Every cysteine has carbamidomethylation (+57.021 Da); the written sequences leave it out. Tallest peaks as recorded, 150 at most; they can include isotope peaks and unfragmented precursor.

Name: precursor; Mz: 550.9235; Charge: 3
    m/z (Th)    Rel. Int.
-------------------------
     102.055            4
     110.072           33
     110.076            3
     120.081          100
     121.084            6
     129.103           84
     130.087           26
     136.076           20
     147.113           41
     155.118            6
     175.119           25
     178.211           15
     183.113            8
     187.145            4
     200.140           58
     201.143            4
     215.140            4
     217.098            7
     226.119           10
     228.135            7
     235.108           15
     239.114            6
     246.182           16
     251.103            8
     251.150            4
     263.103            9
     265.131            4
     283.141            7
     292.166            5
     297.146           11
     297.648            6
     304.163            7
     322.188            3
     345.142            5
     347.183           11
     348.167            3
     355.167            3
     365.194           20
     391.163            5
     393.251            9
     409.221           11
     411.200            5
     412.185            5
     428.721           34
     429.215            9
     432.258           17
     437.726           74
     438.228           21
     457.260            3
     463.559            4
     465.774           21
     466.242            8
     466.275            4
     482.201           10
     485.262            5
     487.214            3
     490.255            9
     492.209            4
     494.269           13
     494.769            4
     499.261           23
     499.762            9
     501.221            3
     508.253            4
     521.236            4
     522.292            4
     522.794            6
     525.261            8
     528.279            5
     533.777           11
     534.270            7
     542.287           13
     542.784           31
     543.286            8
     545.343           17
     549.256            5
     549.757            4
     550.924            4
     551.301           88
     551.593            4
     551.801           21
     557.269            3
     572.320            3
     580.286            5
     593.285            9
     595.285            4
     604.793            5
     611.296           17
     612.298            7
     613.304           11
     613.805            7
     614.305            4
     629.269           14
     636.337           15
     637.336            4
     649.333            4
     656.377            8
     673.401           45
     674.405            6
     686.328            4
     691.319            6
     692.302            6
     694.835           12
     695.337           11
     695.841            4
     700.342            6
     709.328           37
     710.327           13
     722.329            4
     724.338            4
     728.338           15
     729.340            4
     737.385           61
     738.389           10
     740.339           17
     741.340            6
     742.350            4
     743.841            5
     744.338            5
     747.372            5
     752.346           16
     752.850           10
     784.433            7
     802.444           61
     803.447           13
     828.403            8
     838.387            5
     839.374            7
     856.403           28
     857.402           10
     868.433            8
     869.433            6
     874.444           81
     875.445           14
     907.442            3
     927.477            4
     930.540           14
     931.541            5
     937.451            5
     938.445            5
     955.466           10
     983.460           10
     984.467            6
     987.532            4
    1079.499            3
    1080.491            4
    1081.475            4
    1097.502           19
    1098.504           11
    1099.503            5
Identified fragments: immonium E (102.055); immonium F (120.081); immonium F+i (121.084); immonium Y (136.076); y1 (175.119); a2 (235.108); b2 (263.103); y4-18^2 (297.146); y4-18^2+i (297.648); y2 (322.188); y3 (409.221); y10^3 (463.559); internal NDKE (487.214); internal DYKN (521.236); y8^2 (549.256); y8^2+i (549.757); parent^3 (550.924); y4-18 (593.285); y9-17^2 (604.793); y4 (611.296); y4+i (612.298); y9^2 (613.304); y9^2+i (613.805); y9^2+2i (614.305); y10-17^2 (686.328); y10^2 (694.835); y10^2+i (695.337); y10^2+2i (695.841); y5-18 (722.329); y5 (740.339); y5+i (741.340); y5+2i (742.350); y11-17^2 (743.841); y11-17^2+i (744.338); y11^2 (752.346); y11^2+i (752.850); y6 (868.433); y6+i (869.433); y7 (983.460); y7+i (984.467); y8-18 (1079.499); y8-18+i (1080.491); y8 (1097.502); y8+i (1098.504); y8+2i (1099.503)
Leading candidate: FDYKNDKEW(+15.99)SFR
Assignment confidence: 99%
Other possibilities: -
Formula: C76H103N19O23
Mass error: +0.8 ppm
Precursor neutral mass: 1649.749 Da

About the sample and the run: This sample is of Borreliella burgdorferi origin. Sample conditions: run type: fraction series; strain: B31-5A4; extract: total proteome, high pH reversed-phase fractionation; fraction: fraction 3.